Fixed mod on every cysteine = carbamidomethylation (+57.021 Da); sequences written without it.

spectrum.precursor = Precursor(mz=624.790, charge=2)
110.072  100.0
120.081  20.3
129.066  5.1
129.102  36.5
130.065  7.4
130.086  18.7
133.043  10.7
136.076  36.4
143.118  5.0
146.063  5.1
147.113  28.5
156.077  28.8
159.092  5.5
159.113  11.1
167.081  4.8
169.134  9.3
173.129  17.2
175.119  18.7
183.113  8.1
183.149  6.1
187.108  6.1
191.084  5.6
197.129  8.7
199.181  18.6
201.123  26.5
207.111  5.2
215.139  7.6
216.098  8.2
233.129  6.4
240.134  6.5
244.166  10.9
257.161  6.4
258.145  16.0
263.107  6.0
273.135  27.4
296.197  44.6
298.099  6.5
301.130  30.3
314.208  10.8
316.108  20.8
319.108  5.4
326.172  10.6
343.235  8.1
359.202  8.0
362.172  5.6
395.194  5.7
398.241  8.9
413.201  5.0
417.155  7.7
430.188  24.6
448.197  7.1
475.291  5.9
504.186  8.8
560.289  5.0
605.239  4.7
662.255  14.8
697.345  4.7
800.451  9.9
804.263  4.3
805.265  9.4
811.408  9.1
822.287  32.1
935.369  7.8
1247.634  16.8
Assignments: 156.08 [y1 +H], 316.11 [y2 +C], 417.16 [y3 +T], 504.19 [y4 +S], 605.24 [y5 +T], 662.26 [y6 +G], 822.29 [y7 +C], 935.37 [y8 +I], 201.12 [b2 +LS], 314.21 [b3 +L], 298.10 [y2-H2O], 183.11 [b2-H2O], 296.20 [b3-H2O], 173.13 [a2], 319.11 [internal-CGT], 110.07 [H immonium], 133.04 [C(cam) immonium]
ID: LSLICGTSTCH (99%)
PTMs: only the fixed ones | Elemental formula: C50H85N15O18S2 | Monoisotopic mass: 1247.5638 Da | Share of listed intensity explained: 40% | Bond coverage: 9 of 10 | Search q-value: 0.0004 | Precursor neutral mass: 1247.565 Da | Cleavage: one end was not made by the enzyme | Order taken from the database: L1-S2

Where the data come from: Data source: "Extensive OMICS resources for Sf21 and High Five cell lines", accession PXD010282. Species listed for the study: Spodoptera frugiperda and Trichoplusia ni. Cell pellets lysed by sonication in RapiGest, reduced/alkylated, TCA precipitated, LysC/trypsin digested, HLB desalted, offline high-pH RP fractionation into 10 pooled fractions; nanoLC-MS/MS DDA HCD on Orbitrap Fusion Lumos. Conditions of this sample: strain: Sf21; material: cells; extract: tryptic peptides, high pH reversed-phase prefractionated; method: MaxQuant Andromeda peak list, HCD FTMS. Digest: trypsin. Peaks come from MaxQuant's processed lists, in which most multiply charged fragments are given as 1+.